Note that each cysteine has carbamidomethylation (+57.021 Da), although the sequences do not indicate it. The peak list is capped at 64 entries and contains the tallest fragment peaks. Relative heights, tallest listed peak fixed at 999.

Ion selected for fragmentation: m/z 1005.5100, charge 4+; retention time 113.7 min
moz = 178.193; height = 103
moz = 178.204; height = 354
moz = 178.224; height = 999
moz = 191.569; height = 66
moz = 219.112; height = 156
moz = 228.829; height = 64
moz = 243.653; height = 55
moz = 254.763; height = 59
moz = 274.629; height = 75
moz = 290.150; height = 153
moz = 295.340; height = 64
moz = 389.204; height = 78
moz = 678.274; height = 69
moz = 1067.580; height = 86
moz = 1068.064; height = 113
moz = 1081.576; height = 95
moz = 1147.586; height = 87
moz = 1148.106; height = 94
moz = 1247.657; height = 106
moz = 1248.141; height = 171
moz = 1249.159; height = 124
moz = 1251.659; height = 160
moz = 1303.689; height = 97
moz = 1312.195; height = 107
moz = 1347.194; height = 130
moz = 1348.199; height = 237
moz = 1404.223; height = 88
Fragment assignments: 1081.576 = y10; 1251.659 = y12; 1067.580 = y19++; 1147.586 = y20++; 1247.657 = y22++; 1347.194 = y24++; 219.112 = b2; 290.150 = b3
Putative peptide: AFAFVTFADDQIAQSLCGEDLIIK[+114.0429]GISVHISNAEPK
Match probability: 0.60
Next best: something else - 0.40
Observed mass: 4018.011 Da

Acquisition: The sample derives from Homo sapiens. Conditions of this sample: strain: HEK293T; material: cells; genotype: mysterin RING finger and RZ finger mutant (H4014N/H4509A) overexpression; extract: K-ε-GG ubiquitin remnant peptide enrichment. Protein cleavage by trypsin. Acquisition: HCD on Orbitrap Fusion Lumos.